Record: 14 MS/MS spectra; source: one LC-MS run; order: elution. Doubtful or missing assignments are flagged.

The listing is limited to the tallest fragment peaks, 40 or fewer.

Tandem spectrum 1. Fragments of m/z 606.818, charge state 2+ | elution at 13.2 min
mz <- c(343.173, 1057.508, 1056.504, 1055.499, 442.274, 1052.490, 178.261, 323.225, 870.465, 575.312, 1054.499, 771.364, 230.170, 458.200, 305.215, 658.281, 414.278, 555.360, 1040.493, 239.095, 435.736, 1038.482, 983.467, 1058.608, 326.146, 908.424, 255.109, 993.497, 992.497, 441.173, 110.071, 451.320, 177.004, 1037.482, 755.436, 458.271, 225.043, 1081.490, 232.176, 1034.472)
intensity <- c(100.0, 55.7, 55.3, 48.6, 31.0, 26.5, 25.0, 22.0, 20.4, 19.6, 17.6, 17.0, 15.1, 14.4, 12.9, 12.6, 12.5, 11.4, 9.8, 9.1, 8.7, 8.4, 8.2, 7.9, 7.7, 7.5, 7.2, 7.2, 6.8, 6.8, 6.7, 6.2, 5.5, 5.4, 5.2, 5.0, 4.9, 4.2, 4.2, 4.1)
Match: [TMTpro]-HIAEDAD[Dehydrated]R
Posterior probability: 0.85
Other contenders: something unlisted [0.15]
Calculated monoisotopic mass: 1211.6219 Da; Explained intensity: 41%; Protein match: Tropomyosin alpha-1 chain (Tpm1, P58771); Organism: Mus musculus
Peak assignments: 343.17 (y(3)), 458.20 (y(4)), 658.28 (y(6)), 771.36 (y(7)), 442.27 (b(1)), 555.36 (b(2)), 755.44 (b(4)), 870.47 (b(5)), 435.74 (b(5)++), 255.11 (y(2)-NH3), 326.15 (y(3)-NH3), 441.17 (y(4)-NH3), 414.28 (a(1)), 110.07 (immonium H), 305.22 (intact tag)

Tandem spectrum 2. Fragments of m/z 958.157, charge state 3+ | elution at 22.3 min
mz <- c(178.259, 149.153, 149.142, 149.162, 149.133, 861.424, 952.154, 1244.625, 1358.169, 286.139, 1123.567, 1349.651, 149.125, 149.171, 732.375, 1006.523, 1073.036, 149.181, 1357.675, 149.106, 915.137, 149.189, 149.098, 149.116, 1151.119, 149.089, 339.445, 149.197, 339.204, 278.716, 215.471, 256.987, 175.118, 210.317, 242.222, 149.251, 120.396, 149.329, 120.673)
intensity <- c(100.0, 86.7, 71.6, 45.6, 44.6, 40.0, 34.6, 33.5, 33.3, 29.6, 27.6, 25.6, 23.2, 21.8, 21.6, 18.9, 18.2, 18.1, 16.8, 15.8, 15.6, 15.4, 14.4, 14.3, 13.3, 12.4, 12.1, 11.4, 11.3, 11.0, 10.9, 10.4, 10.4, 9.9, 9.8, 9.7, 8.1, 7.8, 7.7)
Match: EGVVEITGK[TMTpro]HEERQDEHGYISR
Posterior probability: 0.90
Calculated monoisotopic mass: 2871.4436 Da; Explained intensity: 29%; Protein match: Heat shock protein beta-1 (Hspb1, P14602); Organism: Mus musculus
Peak assignments: 175.12 (y(1)), 732.38 (y(6)), 861.42 (y(7)), 1073.04 (y(15)++), 1123.57 (y(16)++), 1244.63 (y(18)++), 915.14 (y(21)+++), 286.14 (b(3)), 1006.52 (b(15)++), 1349.65 (b(21)++), 952.15 (parent-H2O+++)

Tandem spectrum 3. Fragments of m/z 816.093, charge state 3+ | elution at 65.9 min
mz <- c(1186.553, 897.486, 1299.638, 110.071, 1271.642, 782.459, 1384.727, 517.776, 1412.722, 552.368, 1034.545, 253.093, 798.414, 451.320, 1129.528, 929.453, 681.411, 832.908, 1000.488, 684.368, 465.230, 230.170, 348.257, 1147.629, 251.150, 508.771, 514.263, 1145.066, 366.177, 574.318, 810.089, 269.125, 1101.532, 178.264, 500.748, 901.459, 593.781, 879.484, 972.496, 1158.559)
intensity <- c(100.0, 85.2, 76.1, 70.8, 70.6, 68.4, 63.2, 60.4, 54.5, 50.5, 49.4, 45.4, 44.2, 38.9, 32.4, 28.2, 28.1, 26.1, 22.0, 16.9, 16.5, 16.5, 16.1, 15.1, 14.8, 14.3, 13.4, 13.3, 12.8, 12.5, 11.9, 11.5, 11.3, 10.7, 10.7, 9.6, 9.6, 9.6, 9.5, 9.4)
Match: ERVEAVNMAEGIIHDTETK[TMTpro]
Posterior probability: 0.98
Calculated monoisotopic mass: 2445.2494 Da; Explained intensity: 95%; Protein match: Stress-70 protein, mitochondrial (Hspa9, P38647); Organism: Mus musculus
Peak assignments: 451.32 (y(1)), 552.37 (y(2)), 681.41 (y(3)), 782.46 (y(4)), 897.49 (y(5)), 1034.55 (y(6)), 517.78 (y(6)++), 1147.63 (y(7)), 574.32 (y(7)++), 514.26 (b(4)), 684.37 (b(6)), 798.41 (b(7)), 929.45 (b(8)), 465.23 (b(8)++), 1000.49 (b(9)), 500.75 (b(9)++), 1129.53 (b(10)), 1186.55 (b(11)), 593.78 (b(11)++), 1299.64 (b(12)), 1412.72 (b(13)), 832.91 (b(15)++), 508.77 (y(6)-H2O++), 269.13 (b(2)-NH3), 901.46 (a(8)), 972.50 (a(9)), 1101.53 (a(10)), 1158.56 (a(11)), 1271.64 (a(12)), 1384.73 (a(13)), 810.09 (parent-H2O+++), 251.15 (internal IH), 253.09 (internal HD), 366.18 (internal IHD), 110.07 (immonium H)

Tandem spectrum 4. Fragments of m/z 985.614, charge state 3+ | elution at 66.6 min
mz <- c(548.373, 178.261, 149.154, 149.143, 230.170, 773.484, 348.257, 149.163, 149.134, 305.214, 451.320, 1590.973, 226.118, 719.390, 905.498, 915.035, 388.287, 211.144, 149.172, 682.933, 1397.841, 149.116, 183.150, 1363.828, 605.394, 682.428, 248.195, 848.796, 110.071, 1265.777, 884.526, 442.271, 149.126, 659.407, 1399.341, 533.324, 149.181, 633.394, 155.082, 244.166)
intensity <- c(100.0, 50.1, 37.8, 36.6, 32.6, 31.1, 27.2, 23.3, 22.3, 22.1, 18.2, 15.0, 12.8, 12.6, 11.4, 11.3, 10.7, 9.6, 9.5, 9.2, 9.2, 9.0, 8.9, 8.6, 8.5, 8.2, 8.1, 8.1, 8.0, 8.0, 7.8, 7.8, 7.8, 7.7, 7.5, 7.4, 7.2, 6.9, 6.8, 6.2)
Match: [TMTpro]-VEGEIK[TMTpro]VPEVDIK[TMTpro]GPK[TMTpro] via the M+1 peak
Posterior probability: 0.90
Calculated monoisotopic mass: 2952.8006 Da; Explained intensity: 30%; Protein match: AHNAK nucleoprotein (Ahnak, E9Q616); Organism: Mus musculus
Peak assignments: 451.32 (y(1)), 548.37 (y(2)), 605.39 (y(3)), 1590.97 (y(9)), 533.32 (b(2)), 719.39 (b(4)), 682.43 (b(7)++), 305.21 (intact tag), 682.93 (b(7)++ isotope)

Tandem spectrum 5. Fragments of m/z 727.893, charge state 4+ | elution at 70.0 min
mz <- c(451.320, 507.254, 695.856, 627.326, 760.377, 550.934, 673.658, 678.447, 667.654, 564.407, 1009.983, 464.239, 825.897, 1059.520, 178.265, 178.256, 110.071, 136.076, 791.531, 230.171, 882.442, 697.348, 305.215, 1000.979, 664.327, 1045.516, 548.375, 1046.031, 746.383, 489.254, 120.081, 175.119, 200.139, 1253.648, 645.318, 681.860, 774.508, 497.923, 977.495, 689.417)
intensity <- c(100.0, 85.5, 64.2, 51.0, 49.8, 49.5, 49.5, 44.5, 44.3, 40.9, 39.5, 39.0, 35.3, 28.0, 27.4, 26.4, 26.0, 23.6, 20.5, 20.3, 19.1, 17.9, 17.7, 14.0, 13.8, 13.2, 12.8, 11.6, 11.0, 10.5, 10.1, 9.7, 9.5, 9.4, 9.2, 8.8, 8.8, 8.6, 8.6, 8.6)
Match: [TMTpro]-TREGNDLYHEMIES[Dehydrated]GVINLK[TMTpro]
Posterior probability: 0.45
Other contenders: [TMTpro]-TREGNDLYHEMIE[Dehydrated]SGVINLK[TMTpro] [0.45]
The fragments leave the site open.
Protein match: ATP synthase F(1) complex catalytic subunit beta, mitochondrial (Atp5f1b, P56480); Organism: Mus musculus
Peak assignments for the leading candidate: 451.32 (y(1)), 564.41 (y(2)), 678.45 (y(3)), 791.53 (y(4)), 977.50 (b(6)), 489.25 (b(6)++), 1253.65 (b(8)), 627.33 (b(8)++), 695.86 (b(9)++), 464.24 (b(9)+++), 760.38 (b(10)++), 507.25 (b(10)+++), 825.90 (b(11)++), 550.93 (b(11)+++), 882.44 (b(12)++), 1009.98 (b(15)++), 673.66 (b(15)+++), 1059.52 (b(16)++), 774.51 (y(4)-NH3), 1000.98 (b(15)-H2O++), 110.07 (immonium H), 136.08 (immonium Y), 305.22 (intact tag)

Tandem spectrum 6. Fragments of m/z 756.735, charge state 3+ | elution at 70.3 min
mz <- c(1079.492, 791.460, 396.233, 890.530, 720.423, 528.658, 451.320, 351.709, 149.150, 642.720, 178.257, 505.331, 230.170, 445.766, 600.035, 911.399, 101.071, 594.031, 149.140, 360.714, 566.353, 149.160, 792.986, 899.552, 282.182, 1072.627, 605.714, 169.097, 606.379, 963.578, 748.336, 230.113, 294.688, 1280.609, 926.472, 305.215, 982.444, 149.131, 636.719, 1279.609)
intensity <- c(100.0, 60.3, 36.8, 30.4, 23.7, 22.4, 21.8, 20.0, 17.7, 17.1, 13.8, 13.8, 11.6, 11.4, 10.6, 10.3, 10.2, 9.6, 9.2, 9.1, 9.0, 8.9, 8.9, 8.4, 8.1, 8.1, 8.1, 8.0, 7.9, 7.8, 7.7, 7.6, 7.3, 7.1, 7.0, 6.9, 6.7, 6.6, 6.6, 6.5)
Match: [TMTpro]-TVTNAVVTVPAYFND[Dehydrated]SQR
Posterior probability: 0.50
Other contenders: [TMTpro]-TVTNAVVTVPAYFNDS[Dehydrated]QR [0.30]; something unlisted [0.20]
The fragments leave the site open.
Protein match: Heat shock cognate 71 kDa protein (Hspa8, P63017); Organism: Mus musculus
Peak assignments for the leading candidate: 748.34 (y(6)), 911.40 (y(7)), 982.44 (y(8)), 1079.49 (y(9)), 1279.61 (y(11)), 505.33 (b(2)), 606.38 (b(3)), 720.42 (b(4)), 791.46 (b(5)), 890.53 (b(6)), 1072.63 (b(8)-H2O), 169.10 (internal PA), 101.07 (immonium Q), 305.22 (intact tag), 1280.61 (y(11) isotope)

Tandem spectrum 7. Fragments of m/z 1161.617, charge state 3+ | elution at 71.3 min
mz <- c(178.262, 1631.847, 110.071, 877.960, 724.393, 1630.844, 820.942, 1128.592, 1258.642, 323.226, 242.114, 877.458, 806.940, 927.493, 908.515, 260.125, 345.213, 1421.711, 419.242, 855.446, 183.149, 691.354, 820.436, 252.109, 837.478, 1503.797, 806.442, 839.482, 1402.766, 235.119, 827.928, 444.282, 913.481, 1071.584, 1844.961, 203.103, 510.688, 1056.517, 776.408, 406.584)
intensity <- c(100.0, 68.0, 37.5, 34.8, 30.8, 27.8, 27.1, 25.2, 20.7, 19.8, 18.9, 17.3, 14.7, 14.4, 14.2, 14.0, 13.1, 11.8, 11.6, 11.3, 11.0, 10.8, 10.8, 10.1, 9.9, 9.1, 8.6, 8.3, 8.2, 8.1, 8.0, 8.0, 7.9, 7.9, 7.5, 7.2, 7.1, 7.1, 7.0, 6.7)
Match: [TMTpro]-TTGIVLD[Dehydrated]SGDGVTHNVPIYEGYALPHAIMR
Posterior probability: 0.10
Other contenders: [TMTpro]-TTGIVLDSGD[Dehydrated]GVTHNVPIYEGYALPHAIMR [0.10]; [TMTpro]-TTGIVLDS[Dehydrated]GDGVTHNVPIYEGYALPHAIMR [0.05]; [TMTpro]-T[Dehydrated]TGIVLDSGDGVTHNVPIYEGYALPHAIMR [0.05]; something unlisted [0.70]
The fragments leave the site open.
Peak assignments for the leading candidate: 419.24 (y(3)), 724.39 (y(6)), 837.48 (y(7)), 908.52 (y(8)), 1071.58 (y(9)), 1128.59 (y(10)), 1630.84 (y(14)), 820.44 (b(14)++), 877.46 (b(15)++), 913.48 (y(16)-H2O++), 110.07 (immonium H), 877.96 (b(15)++ isotope)

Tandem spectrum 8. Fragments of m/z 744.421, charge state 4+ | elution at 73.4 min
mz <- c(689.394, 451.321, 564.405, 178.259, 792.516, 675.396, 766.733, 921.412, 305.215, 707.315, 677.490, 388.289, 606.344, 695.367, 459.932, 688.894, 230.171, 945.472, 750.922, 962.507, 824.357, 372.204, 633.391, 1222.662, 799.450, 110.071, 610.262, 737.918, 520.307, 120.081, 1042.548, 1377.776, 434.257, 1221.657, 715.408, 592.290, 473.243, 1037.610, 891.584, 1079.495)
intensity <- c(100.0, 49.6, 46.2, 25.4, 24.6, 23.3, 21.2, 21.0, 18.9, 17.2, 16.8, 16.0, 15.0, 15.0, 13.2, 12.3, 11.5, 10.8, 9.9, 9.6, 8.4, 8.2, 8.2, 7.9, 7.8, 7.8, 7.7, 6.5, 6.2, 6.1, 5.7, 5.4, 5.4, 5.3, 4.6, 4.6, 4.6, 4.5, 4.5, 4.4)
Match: [TMTpro]-ETAHW[Oxidation]K[TMTpro]PPPWNDVDILK[TMTpro]
Posterior probability: 0.70
Other contenders: [TMTpro]-ETAH[Oxidation]WK[TMTpro]PPPWNDVDILK[TMTpro] [0.05]; something unlisted [0.25]
The fragments leave the site open.
Peak assignments for the leading candidate: 451.32 (y(1)), 564.41 (y(2)), 677.49 (y(3)), 792.52 (y(4)), 891.58 (y(5)), 750.92 (y(10)++), 799.45 (y(11)++), 434.26 (b(1)), 606.34 (b(3)), 372.20 (b(4)++), 945.47 (b(5)), 473.24 (b(5)++), 1377.78 (b(6)), 689.39 (b(6)++), 459.93 (b(6)+++), 737.92 (b(7)++), 1042.55 (b(12)++), 695.37 (b(12)+++), 766.73 (b(14)+++), 592.29 (internal PPPWN), 610.26 (internal PPWND), 707.32 (internal PPPWND), 110.07 (immonium H), 305.22 (intact tag)

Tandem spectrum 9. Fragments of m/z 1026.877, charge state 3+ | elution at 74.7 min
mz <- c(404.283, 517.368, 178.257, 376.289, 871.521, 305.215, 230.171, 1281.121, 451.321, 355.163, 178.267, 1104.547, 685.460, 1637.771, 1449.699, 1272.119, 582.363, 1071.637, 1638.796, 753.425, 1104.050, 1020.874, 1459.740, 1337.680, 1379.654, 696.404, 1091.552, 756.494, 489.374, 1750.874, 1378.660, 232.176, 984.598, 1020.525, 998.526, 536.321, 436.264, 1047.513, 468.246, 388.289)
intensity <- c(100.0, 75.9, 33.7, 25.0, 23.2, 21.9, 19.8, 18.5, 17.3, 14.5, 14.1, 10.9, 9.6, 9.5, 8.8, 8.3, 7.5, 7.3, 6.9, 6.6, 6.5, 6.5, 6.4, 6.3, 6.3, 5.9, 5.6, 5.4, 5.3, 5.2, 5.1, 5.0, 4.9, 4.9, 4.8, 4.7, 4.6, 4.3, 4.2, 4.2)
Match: [TMTpro]-VIPAADLSEQISTAGTEASGTGNMK[TMTpro] with a sodium ion in place of a proton (+21.982 Da) (unlocalised)
Posterior probability: 0.90
Peak assignments: 451.32 (y(1)), 582.36 (y(2)), 696.40 (y(3)), 753.43 (y(4)), 998.53 (y(7)), 1378.66 (y(11)), 1449.70 (y(12)), 1637.77 (y(14)), 1750.87 (y(15)), 1104.55 (y(19)++), 404.28 (b(1)), 517.37 (b(2)), 685.46 (b(4)), 756.49 (b(5)), 871.52 (b(6)), 984.60 (b(7)), 1071.64 (b(8)), 376.29 (a(1)), 489.37 (a(2)), 1020.87 (parent-H2O+++), 355.16 (internal PAAD), 468.25 (internal PAADL), 305.22 (intact tag), 1379.65 (y(11) isotope)

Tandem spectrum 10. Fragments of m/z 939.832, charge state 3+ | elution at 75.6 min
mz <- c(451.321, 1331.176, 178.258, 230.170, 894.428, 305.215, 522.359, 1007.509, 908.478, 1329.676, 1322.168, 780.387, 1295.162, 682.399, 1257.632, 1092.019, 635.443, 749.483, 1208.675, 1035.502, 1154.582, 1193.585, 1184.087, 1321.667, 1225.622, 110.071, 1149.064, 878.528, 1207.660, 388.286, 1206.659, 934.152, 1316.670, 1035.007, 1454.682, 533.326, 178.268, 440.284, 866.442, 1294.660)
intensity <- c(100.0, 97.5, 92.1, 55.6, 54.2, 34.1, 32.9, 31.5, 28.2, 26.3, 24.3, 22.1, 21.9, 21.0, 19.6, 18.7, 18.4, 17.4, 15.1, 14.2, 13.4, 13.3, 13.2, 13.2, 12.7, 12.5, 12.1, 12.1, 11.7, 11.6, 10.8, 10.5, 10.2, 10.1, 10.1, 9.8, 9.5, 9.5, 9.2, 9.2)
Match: [TMTpro]-SN[Ammonia-loss]GAYNIFANDRESIENLAK[TMTpro]
Posterior probability: 0.65
Other contenders: something unlisted [0.35]
Peak assignments: 451.32 (y(1)), 522.36 (y(2)), 635.44 (y(3)), 749.48 (y(4)), 878.53 (y(5)), 682.40 (y(9)++), 780.39 (b(5)), 894.43 (b(6)), 1007.51 (b(7)), 1154.58 (b(8)), 1225.62 (b(9)), 1454.68 (b(11)), 1035.01 (b(16)++), 1092.02 (b(17)++), 1184.09 (b(19)++), 1321.67 (b(10)-H2O), 934.15 (parent-NH3+++), 305.22 (intact tag), 1035.50 (b(16)++ isotope)

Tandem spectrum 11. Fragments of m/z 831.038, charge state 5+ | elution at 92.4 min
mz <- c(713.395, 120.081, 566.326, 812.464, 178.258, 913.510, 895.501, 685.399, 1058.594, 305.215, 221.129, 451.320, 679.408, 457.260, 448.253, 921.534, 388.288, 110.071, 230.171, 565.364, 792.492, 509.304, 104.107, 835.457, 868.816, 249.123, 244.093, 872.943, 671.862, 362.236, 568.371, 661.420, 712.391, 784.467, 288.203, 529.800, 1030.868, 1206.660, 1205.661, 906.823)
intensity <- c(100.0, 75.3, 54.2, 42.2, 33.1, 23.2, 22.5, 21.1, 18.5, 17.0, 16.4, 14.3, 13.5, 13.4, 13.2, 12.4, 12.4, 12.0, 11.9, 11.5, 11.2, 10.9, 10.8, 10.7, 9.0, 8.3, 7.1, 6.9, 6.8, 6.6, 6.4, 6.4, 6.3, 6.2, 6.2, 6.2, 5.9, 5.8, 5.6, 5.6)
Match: [TMTpro]-GFGFVTFENEDVVEK[TMTpro]VC[Carbamidomethyl]EIHFHEINNK[TMTpro] via the M+1 peak
Posterior probability: 0.95
Other contenders: [TMTpro]-GFGFVTFEN[Deamidated]EDVVEK[TMTpro]VC[Carbamidomethyl]EIHFHEINNK[TMTpro] [0.05]
A deamidated peptide is hard to tell from a heavier isotope of the unmodified one.
Calculated monoisotopic mass: 4149.1451 Da; Explained intensity: 82%; Protein match: RNA-binding protein Musashi homolog 2 (Msi2, Q920Q6); Organism: Mus musculus
Peak assignments for the leading candidate: 451.32 (y(1)), 565.36 (y(2)), 679.41 (y(3)), 792.49 (y(4)), 921.53 (y(5)), 1058.59 (y(6)), 529.80 (y(6)++), 1205.66 (y(7)), 671.86 (y(8)++), 872.94 (y(11)++), 835.46 (y(15)+++), 906.82 (y(17)+++), 1030.87 (y(20)+++), 362.24 (b(1)), 509.30 (b(2)), 566.33 (b(3)), 713.40 (b(4)), 812.46 (b(5)), 913.51 (b(6)), 895.50 (b(6)-H2O), 685.40 (a(4)), 784.47 (a(5)), 221.13 (internal TF-CO), 244.09 (internal EN), 249.12 (internal TF), 661.42 (internal VEK[TMTpro]), 110.07 (immonium H), 120.08 (immonium F), 305.22 (intact tag), 1206.66 (y(7) isotope)

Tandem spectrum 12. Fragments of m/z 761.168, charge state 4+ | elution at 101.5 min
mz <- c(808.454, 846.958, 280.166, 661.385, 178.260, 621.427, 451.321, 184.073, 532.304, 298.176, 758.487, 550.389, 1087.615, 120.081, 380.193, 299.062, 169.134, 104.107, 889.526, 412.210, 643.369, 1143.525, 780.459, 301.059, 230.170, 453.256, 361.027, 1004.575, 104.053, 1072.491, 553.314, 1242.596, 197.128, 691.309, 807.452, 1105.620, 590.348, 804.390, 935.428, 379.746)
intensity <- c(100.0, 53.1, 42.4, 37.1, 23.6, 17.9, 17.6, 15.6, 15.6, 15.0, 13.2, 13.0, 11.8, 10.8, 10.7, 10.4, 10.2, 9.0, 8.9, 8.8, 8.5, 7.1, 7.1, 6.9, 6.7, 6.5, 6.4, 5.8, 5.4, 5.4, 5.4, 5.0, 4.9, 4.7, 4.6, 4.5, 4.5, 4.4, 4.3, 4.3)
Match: [TMTpro]-VEGAFPVTMLPGD[Dehydrated]GVGPELMHAVK[TMTpro]
Posterior probability: 0.80
Other contenders: something unlisted [0.20]
Peak assignments: 451.32 (y(1)), 550.39 (y(2)), 621.43 (y(3)), 758.49 (y(4)), 379.75 (y(4)++), 889.53 (y(5)), 643.37 (y(9)++), 846.96 (y(14)++), 590.35 (b(3)), 661.39 (b(4)), 808.45 (b(5)), 1004.58 (b(7)), 1105.62 (b(8)), 1087.62 (b(8)-H2O), 780.46 (a(5)), 169.13 (internal PV-CO), 197.13 (internal PV), 280.17 (internal PVT-H2O), 298.18 (internal PVT), 104.05 (immonium M), 120.08 (immonium F)

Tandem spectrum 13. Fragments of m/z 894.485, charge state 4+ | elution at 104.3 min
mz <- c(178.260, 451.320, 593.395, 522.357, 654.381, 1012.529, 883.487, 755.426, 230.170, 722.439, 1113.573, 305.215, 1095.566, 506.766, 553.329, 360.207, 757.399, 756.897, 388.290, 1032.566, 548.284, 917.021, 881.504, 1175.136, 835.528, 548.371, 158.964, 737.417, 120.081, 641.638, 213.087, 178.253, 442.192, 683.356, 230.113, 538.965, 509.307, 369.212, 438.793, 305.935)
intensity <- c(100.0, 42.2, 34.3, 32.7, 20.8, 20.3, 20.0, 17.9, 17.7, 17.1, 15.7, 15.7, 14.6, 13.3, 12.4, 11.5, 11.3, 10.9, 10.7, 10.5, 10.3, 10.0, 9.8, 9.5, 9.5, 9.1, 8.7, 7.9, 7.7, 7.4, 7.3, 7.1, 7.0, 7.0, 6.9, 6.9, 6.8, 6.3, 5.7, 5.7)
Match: [TMTpro]-TFTTQETITNAETAK[TMTpro]EW[Dioxidation]FLEAAK[TMTpro]
Posterior probability: 0.85
Other contenders: something unlisted [0.15]
Calculated monoisotopic mass: 3573.9024 Da; Explained intensity: 54%
Peak assignments: 451.32 (y(1)), 522.36 (y(2)), 593.40 (y(3)), 722.44 (y(4)), 835.53 (y(5)), 881.50 (y(9)++), 917.02 (y(10)++), 1175.14 (y(15)++), 553.33 (b(2)), 654.38 (b(3)), 755.43 (b(4)), 883.49 (b(5)), 1012.53 (b(6)), 1113.57 (b(7)), 737.42 (b(4)-H2O), 1095.57 (b(7)-H2O), 230.11 (internal TQ), 120.08 (immonium F), 305.22 (intact tag)

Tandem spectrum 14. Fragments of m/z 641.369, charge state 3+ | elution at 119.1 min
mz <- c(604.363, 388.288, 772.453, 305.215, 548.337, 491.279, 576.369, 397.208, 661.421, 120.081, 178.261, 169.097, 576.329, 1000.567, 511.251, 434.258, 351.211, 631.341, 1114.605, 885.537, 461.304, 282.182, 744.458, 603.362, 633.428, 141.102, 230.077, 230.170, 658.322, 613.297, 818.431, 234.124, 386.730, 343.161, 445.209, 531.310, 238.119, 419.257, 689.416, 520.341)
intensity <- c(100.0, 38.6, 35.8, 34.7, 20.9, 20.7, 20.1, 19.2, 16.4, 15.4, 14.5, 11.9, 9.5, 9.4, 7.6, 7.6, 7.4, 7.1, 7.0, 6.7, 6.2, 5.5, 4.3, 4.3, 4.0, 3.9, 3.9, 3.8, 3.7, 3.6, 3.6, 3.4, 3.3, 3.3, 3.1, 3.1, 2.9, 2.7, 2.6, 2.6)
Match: [TMTpro]-EGIPALDNFLD[Dehydrated]K[TMTpro]
Posterior probability: 0.90
Calculated monoisotopic mass: 1921.0806 Da; Explained intensity: 75%; Protein match: Elongation factor 2 (Eef2, P58252); Organism: Mus musculus
Peak assignments: 548.34 (y(2)), 661.42 (y(3)), 434.26 (b(1)), 491.28 (b(2)), 604.36 (b(3)), 772.45 (b(5)), 885.54 (b(6)), 1000.57 (b(7)), 1114.61 (b(8)), 531.31 (y(2)-NH3), 576.37 (a(3)), 744.46 (a(5)), 141.10 (internal PA-CO), 169.10 (internal PA), 230.08 (internal DN), 282.18 (internal IPA), 343.16 (internal LDN), 397.21 (internal PALD), 511.25 (internal PALDN), 658.32 (internal PALDNF), 120.08 (immonium F), 305.22 (intact tag)

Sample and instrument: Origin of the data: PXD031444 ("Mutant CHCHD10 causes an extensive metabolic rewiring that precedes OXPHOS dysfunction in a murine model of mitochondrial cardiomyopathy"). The sample analysed here came from Mus musculus. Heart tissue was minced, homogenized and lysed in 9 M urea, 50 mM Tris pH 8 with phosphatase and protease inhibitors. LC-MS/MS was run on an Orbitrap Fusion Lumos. Sample conditions: material: heart. The proteins were cleaved with trypsin. Mass spectrometer Orbitrap Fusion Lumos, fragmentation HCD.